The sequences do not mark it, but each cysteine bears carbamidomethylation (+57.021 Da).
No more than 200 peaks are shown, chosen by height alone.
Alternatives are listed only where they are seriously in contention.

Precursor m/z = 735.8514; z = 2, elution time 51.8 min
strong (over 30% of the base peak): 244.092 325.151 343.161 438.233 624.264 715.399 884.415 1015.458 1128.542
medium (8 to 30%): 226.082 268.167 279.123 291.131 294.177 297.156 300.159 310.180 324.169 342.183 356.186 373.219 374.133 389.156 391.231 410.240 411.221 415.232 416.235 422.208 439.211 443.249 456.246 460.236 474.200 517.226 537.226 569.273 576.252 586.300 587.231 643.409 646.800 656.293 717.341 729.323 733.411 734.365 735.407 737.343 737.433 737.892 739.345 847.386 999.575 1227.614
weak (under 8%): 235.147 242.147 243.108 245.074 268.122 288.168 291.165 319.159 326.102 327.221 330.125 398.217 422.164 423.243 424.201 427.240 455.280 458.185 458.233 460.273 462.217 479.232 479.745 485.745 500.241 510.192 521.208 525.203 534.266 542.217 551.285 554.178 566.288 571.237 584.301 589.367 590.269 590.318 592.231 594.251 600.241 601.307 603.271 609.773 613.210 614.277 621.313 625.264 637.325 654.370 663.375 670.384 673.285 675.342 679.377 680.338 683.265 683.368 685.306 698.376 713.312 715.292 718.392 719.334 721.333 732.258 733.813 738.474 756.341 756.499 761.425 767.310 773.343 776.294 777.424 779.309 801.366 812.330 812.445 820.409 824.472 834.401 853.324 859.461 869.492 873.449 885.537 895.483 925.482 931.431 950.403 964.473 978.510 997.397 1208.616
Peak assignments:
y3	291.165
y4	422.208
y5	537.226
y6	624.264
y8	884.415
y9	1015.458
y10	1128.542
y11	1227.614
b2	244.092
b3	343.161
b4	456.246
y7-H2O	719.334
b2-H2O	226.082
b3-H2O	325.151
b4-H2O	438.233
b4-NH3	439.211
b5-H2O	569.273
int MFLS	479.232
y6 M+1	625.264
First choice: ENVIMFLSDMSGK, probability 0.99
Modified residues: none
Elemental formula: C63H103N15O21S2
Monoisotopic mass: 1469.6894 Da
Share of listed intensity explained: 37%
Backbone bonds with an ion: 8 of 12
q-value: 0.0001

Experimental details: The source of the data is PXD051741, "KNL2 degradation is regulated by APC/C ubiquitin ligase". In terms of species, the sample is from Arabidopsis thaliana. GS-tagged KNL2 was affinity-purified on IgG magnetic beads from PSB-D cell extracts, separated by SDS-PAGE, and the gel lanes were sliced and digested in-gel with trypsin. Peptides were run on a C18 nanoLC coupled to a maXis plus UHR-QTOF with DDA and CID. Experimental condition: extract: IgG bead affinity purification, in-gel tryptic digest. The enzyme used for digestion was trypsin. Instrument of acquisition: maXis.